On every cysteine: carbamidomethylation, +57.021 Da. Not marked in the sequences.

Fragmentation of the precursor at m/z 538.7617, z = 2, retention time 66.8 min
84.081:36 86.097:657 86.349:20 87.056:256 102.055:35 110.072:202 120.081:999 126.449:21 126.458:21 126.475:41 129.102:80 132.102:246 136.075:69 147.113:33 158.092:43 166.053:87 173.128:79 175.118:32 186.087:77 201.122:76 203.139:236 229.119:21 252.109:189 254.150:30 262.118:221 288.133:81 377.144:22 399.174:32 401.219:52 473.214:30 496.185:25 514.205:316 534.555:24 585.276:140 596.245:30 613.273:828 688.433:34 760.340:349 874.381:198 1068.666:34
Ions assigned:
132.102,y1 +L
203.139,y2 +A
252.109,b2 +HN
399.174,b3 +F
514.205,b4 +D
613.273,b5 +V
760.340,b6 +F
874.381,b7 +N
473.214,b8^2 +A
596.245,b5-17
585.276,a5
158.092,int(NA-28)
186.087,int(NA)
262.118,int(NF)
377.144,int(NFD)
86.097,imm. L/I
87.056,imm. N
110.072,imm. H
120.081,imm. F
Match: HNFDVFNAL
Probability correct: 99%
Error: +0.1 ppm
Matched intensity: 84%
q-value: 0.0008
Observed mass: 1075.509 Da
Termini: one end was not made by the enzyme
Residues whose order the peaks leave open: H1-N2

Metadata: The sample material stems from Sordaria macrospora. Sample details: strain: R19027 (wild type); genotype: wild type; genome: PRJNA391581; material: mycelium; time: 7 days; medium: BMM liquid medium; method: trypsin digestion, pH 8. Proteolytic enzyme: trypsin.